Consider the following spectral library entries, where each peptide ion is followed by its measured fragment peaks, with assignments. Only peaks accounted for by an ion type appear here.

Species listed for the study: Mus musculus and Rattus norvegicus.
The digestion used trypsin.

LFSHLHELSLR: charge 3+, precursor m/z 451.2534
102.055   137 <imm(E)>
110.071   330 <imm(H)>
120.081   999 <imm(F)>
158.093   60 <y1-NH3+>
175.120   241 <y1+>
197.102   48 <int(SH-CO)>
201.123   55 <int(LS)>
223.156   73 <int(HL-CO)>
225.098   364 <int(SH)>
233.165   321 <a2+>
251.150   160 <int(HL)>
261.159   44 <b2+>
267.110   38 <int(HE)>
288.202   69 <y2+>
320.171   51 <int(SHL-H2O)>
338.183   198 <int(SHL)>
354.156   108 <int(FSH-H2O)>
372.165   129 <int(FSH)>
375.235   121 <y3+>
377.715   75 <y6++>
434.258   70 <y7++>
485.254   81 <b4+>
488.320   221 <y4+>
502.784   170 <y8++>
546.300   227 <y9++>
610.827   78 <y10-H2O++>
617.361   218 <y5+>
619.836   143 <y10++>
754.420   660 <y6+>
867.506   451 <y7+>
Certainty: high

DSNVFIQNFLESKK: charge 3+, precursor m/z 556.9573
101.071   119 <imm(Q)>
120.081   999 <imm(F)>
129.102   307 <y1-H2O+>
130.085   119 <y1-NH3+>
147.113   205 <y1+>
175.071   699 <a2+>
186.123   468 <int(NV-CO)>
202.082   144 <int(SN)>
203.066   309 <b2+>
214.118   217 <int(NV)>
216.134   96 <int(SK)>
233.166   481 <int(FI-CO)>
242.149   131 <int(IQ)>
247.143   95 <int(VF)>
261.160   140 <int(FI)>
299.098   186 <b3-H2O+>
317.109   210 <b3+>
362.239   225 <y3+>
416.174   120 <b4+>
473.272   155 <y4-H2O+>
488.758   260 <y8-NH3++>
497.273   221 <y8++>
553.807   123 <y9++>
554.314   164 <y9++ isotope>
604.365   218 <y5+>
627.353   143 <y10++>
751.433   149 <y6+>
865.470   503 <y7+>
976.506   292 <y8-NH3+>
993.529   434 <y8+>
1106.614   271 <y9+>
Certainty: high

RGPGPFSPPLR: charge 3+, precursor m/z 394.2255
120.081   67 <imm(F)>
157.097   61 <int(SP-CO)>
175.119   218 <y1+>
185.092   34 <int(SP)>
197.103   34 <b2-NH3+>
211.144   31 <int(PL)>
214.129   53 <b2+>
233.133   68 <b5++>
241.658   144 <y4++>
288.203   32 <y2+>
340.210   88 <a4+>
350.180   24 <b7++>
368.203   999 <b4+>
385.256   367 <y3+>
464.297   30 <y4-H2O+>
465.277   60 <y4-NH3+>
482.308   523 <y4+>
569.339   271 <y5+>
584.330   174 <a6+>
612.326   164 <b6+>
671.367   68 <a7+>
681.349   31 <b7-H2O+>
698.403   48 <y6-H2O+>
699.360   66 <b7+>
716.408   92 <y6+>
Certainty: high

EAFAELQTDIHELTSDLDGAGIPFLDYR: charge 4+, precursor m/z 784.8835
101.071   15 <imm(Q)>
120.081   152 <imm(F)>
129.065   16 <int(GA)>
136.076   16 <imm(Y)>
173.092   45 <a2+>
175.119   43 <y1+>
183.077   36 <b2-H2O+>
191.117   19 <int(AF-CO)>
201.087   138 <b2+>
201.123   17 <int(DI-CO)>
217.133   71 <int(PF-CO)>
219.112   25 <int(AF)>
229.118   28 <int(DI)>
242.150   18 <int(LQ)>
244.093   22 <int(DGA)>
245.128   62 <int(PF)>
290.149   17 <int(AFA)>
301.115   16 <int(DGAG)>
304.111   17 <int(TSD)>
314.170   28 <int(AEL)>
321.158   23 <y2-NH3+>
330.144   100 <b3-H2O+>
338.182   431 <y2+>
348.156   113 <b3+>
358.212   16 <int(IPF)>
401.181   66 <b4-H2O+>
405.710   190 <y6++>
419.194   35 <b4+>
453.208   30 <y3+>
473.241   63 <int(PFLD)>
530.224   81 <b5-H2O+>
548.236   39 <b5+>
566.294   73 <y4+>
643.315   20 <b6-H2O+>
661.317   37 <b6+>
713.362   84 <y5+>
793.389   25 <y6-NH3+>
810.414   999 <y6+>
900.917   25 <b16++>
901.418   36 <b16++ isotope>
923.491   19 <y7+>
980.512   86 <y8+>
1497.704   26 <b13+>
Certainty: high

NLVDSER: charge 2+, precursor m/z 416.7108
102.055   42 <imm(E)>
112.087   47 <imm(R-NH3)>
158.092   92 <y1-NH3+>
175.119   618 <y1+>
200.139   999 <a2+>
217.082   43 <int(SE)>
228.134   175 <b2+>
287.132   55 <y2-NH3+>
304.163   40 <y2+>
310.177   36 <b3-NH3+>
327.202   65 <b3+>
373.179   48 <y3-H2O+>
374.165   42 <y3-NH3+>
391.193   491 <y3+>
488.207   30 <y4-H2O+>
506.221   669 <y4+>
605.288   929 <y5+>
718.377   47 <y6+>
Certainty: high